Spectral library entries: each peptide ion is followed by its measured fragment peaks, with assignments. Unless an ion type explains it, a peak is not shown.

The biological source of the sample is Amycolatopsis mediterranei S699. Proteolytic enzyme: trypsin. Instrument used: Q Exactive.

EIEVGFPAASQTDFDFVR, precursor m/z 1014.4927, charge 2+
1353.643: 100.0 (y12)
372.175: 25.2 (b3)
1557.755: 22.7 (y14)
215.139: 15.2 (a2)
1185.547: 14.5 (y10)
677.319: 14.0 (y12++)
354.167: 13.9 (b3-H2O)
1114.508: 13.8 (y9)
225.123: 13.2 (b2-H2O)
421.256: 7.9 (y3)
243.133: 7.8 (b2)
240.133: 6.5 (int. PAA)
683.347: 6.2 (y5)
510.255: 6.1 (b5-H2O)
528.266: 5.4 (b5)
1500.698: 5.3 (y13)
229.116: 4.6 (int. EV)
387.199: 4.3 (int. FPAA)
169.098: 4.0 (int. PA)
141.103: 3.7 (int. PA-CO)
Est. probability: 99%

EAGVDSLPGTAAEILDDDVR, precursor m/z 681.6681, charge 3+
732.350: 100.0 (y6)
274.187: 81.6 (y2)
619.268: 74.1 (y5)
845.433: 49.7 (y7)
527.245: 38.3 (int. PGTAAE)
974.477: 37.5 (y8)
1045.504: 26.3 (y9)
504.241: 22.0 (y4)
238.119: 19.8 (int. PGT-H2O)
201.087: 19.5 (b2)
175.119: 17.8 (y1)
173.092: 17.5 (a2)
672.320: 15.9 (b7)
256.129: 9.9 (int. PGT)
183.076: 9.7 (b2-H2O)
339.166: 9.3 (b4-H2O)
389.213: 9.2 (y3)
956.458: 7.9 (y8-H2O)
654.310: 7.4 (b7-H2O)
1116.546: 7.3 (y10)
541.223: 6.7 (b6-H2O)
155.082: 6.6 (int. PG)
1198.552: 6.2 (b13)
909.424: 6.2 (b10-H2O)
686.339: 6.1 (y13++)
677.330: 5.9 (y13-H2O++)
258.110: 5.9 (b3)
327.164: 4.9 (int. PGTA)
272.125: 4.9 (int. GVD)
Est. probability: 99%

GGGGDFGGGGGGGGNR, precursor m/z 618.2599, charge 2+
745.332: 100.0 (y10)
688.310: 39.5 (y9)
892.400: 31.7 (y11)
631.289: 23.5 (y8)
326.109: 23.5 (b5-H2O)
344.119: 19.0 (b5)
120.081: 16.6 (immonium F)
574.269: 15.3 (y7)
230.076: 13.2 (int. GGD)
287.098: 9.5 (int. GGGD)
517.247: 9.4 (y6)
491.189: 7.9 (b6)
115.050: 7.4 (b2)
229.093: 6.7 (b4)
463.193: 6.3 (a6)
172.071: 6.0 (b3)
473.178: 5.5 (b6-H2O)
1007.419: 5.5 (y12)
728.308: 5.2 (y10-NH3)
460.227: 5.1 (y5)
175.118: 4.9 (y1)
530.198: 4.3 (b7-H2O)
201.098: 4.0 (a4)
235.108: 3.8 (int. DF-CO)
403.204: 3.3 (y4)
446.707: 3.3 (y11++)
205.097: 2.9 (int. FG)
548.211: 2.8 (b7)
587.220: 2.6 (b8-H2O)
262.119: 2.4 (int. FGG)
158.092: 2.4 (y1-NH3)
609.254: 2.3 (precursor-H2O++)
671.287: 2.2 (y9-NH3)
87.056: 2.0 (a2)
346.185: 1.9 (y3)
875.377: 1.3 (y11-NH3)
286.115: 1.2 (int. GGGN)
263.102: 1.2 (int. DF)
319.139: 1.1 (int. FGGG)
177.101: 1.0 (int. FG-CO)
Est. probability: 99%

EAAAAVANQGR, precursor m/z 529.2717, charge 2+
545.277: 100.0 (y5)
644.346: 86.7 (y6)
715.384: 84.8 (y7)
786.421: 46.8 (y8)
325.149: 40.4 (b4-H2O)
272.124: 28.2 (b3)
857.460: 27.5 (y9)
201.087: 26.4 (b2)
474.241: 24.4 (y4)
254.113: 23.9 (b3-H2O)
396.187: 22.1 (b5-H2O)
173.092: 21.3 (a2)
343.160: 14.1 (b4)
183.076: 12.8 (b2-H2O)
143.081: 11.9 (int. AA)
214.118: 11.2 (int. AAA)
175.119: 10.1 (y1)
414.196: 8.8 (b5)
232.140: 8.6 (y2)
115.087: 7.7 (int. AA-CO)
285.154: 6.3 (int. VAN)
102.055: 4.2 (a1)
242.150: 4.1 (int. AAV)
143.117: 3.8 (int. AV-CO)
171.112: 3.7 (int. AV)
101.071: 3.4 (immonium Q)
84.045: 2.6 (immonium E-H2O)
627.318: 2.6 (y6-NH3)
313.186: 2.5 (int. AAAV)
Est. probability: 99%

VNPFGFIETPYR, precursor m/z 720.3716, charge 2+
982.497: 100.0 (y8)
214.119: 60.9 (b2)
778.405: 51.4 (y6)
665.328: 47.3 (y5)
120.081: 36.3 (immonium F)
536.280: 36.2 (y4)
302.149: 31.0 (int. PFG)
449.215: 24.6 (int. PFGF)
1129.562: 24.0 (y9)
925.464: 13.7 (y7)
197.091: 12.0 (b2-NH3)
435.233: 11.2 (y3)
418.206: 10.2 (y3-NH3)
186.123: 8.1 (a2)
175.119: 7.1 (y1)
Est. probability: 99%